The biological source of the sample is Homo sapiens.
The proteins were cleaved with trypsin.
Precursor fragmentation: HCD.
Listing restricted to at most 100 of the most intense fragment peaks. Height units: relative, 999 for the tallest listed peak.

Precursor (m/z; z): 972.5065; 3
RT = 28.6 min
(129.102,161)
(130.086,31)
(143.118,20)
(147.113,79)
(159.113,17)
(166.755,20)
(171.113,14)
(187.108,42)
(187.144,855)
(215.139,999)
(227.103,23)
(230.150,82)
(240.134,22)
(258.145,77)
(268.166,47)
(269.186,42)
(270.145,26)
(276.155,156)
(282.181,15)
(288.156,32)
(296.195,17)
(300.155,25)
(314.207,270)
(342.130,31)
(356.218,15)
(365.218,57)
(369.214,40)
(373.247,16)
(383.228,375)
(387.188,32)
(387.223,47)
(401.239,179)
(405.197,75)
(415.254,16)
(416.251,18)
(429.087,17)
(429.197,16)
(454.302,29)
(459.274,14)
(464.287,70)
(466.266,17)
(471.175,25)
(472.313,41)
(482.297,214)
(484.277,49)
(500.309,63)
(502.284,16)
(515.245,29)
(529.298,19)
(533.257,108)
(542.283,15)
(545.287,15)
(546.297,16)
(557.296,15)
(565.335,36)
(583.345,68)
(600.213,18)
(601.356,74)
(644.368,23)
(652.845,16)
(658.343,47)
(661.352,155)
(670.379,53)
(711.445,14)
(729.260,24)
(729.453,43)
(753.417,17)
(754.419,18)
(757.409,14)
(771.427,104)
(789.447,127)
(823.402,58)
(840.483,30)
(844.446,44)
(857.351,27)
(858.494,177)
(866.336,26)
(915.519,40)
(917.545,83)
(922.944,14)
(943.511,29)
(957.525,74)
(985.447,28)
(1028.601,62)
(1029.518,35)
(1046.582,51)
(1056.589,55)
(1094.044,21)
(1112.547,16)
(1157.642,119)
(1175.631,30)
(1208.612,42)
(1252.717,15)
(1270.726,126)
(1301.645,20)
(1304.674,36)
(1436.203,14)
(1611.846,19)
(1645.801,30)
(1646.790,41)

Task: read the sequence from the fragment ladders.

The precursor m/z of 972.5065 at charge 3+ translates to a neutral mass of 2914.498 Da.

y fragments, read from the C-terminus, starting with one water and one proton (19.018):
y1 147.113: +128.095 = K
y2 276.155: +129.042 = E
y3 405.197: +129.042 = E
y4 533.257: +128.060 = Q
y5 661.352: +128.095 = K
y6 789.447: +128.095 = K
y7 917.545: +128.098 = K
y8 1046.582: +129.037 = E
y9 1175.631: +129.049 = E
y10 1304.674: +129.043 = E
y ion 1645.801: +341.127 = a gap (residues unknown)
Mass difference, last y ion to MH+: 1269.70 = a gap (residues unknown)

b ions, from the N-terminus, starting at a proton (1.007):
b2 215.139: +214.132 = possibly L/I + T (order not shown)
b3 314.207: +99.068 = V
b4 401.239: +87.032 = S
b5 500.309: +99.070 = V
b6 601.356: +101.047 = T
b7 729.453: +128.097 = K
b8 858.494: +129.041 = E
b9 915.519: +57.025 = G
b10 1028.601: +113.082 = L/I
b11 1157.642: +129.041 = E
b12 1270.726: +113.084 = L/I
b ion 1611.846: +341.120 = a gap (residues unknown)

The steps fix {214.132}VSVTKEGLEL{341.120}EEEKKKQEEK, where a mass stands for residues that they leave open. Leu and Ile weigh the same, so both are written L.

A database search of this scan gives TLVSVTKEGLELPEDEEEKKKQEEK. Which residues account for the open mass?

Gap 214.132 -> TL (214.132)
Gap 341.120 -> PED (341.122)
Its calculated mass is 2914.502 Da, and the precursor gives 2914.498.

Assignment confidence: very strong
Peak labels:
* 129.102 = y1-H2O
* 130.086 = y1-NH3
* 143.118 = internal-GL-CO
* 147.113 = y1
* 159.113 = internal-VS-CO
* 171.113 = internal-GL
* 187.108 = internal-VS
* 187.144 = a2
* 215.139 = b2
* 227.103 = internal-PE
* 230.150 = internal-TK
* 258.145 = y2-H2O
* 270.145 = internal-SVT-H2O
* 276.155 = y2
* 288.156 = internal-SVT
* 296.195 = b3-H2O
* 300.155 = internal-EGL
* 314.207 = b3
* 342.130 = internal-PED
* 356.218 = internal-LEL
* 373.247 = a4
* 383.228 = b4-H2O
* 387.188 = y3-H2O
* 387.223 = internal-VSVT
* 401.239 = b4
* 405.197 = y3
* 416.251 = internal-SVTK
* 429.197 = internal-EGLE
* 459.274 = y7++
* 471.175 = internal-PEDE
* 472.313 = a5
* 482.297 = b5-H2O
* 500.309 = b5
* 515.245 = y4-H2O
* 533.257 = y4
* 583.345 = b6-H2O
* 600.213 = internal-PEDEE
* 601.356 = b6
* 652.845 = y10++
* 661.352 = y5
* 711.445 = b7-H2O
* 729.260 = internal-PEDEEE
* 729.453 = b7
* 789.447 = y6
* 823.402 = y13++
* 840.483 = b8-H2O
* 858.494 = b8
* 915.519 = b9
* 917.545 = y7
* 1028.601 = b10
* 1029.518 = y17++
* 1046.582 = y8
* 1094.044 = y18++
* 1157.642 = b11
* 1175.631 = y9
* 1208.612 = y20++
* 1252.717 = b12-H2O
* 1270.726 = b12
* 1304.674 = y10
* 1611.846 = b15
* 1645.801 = y13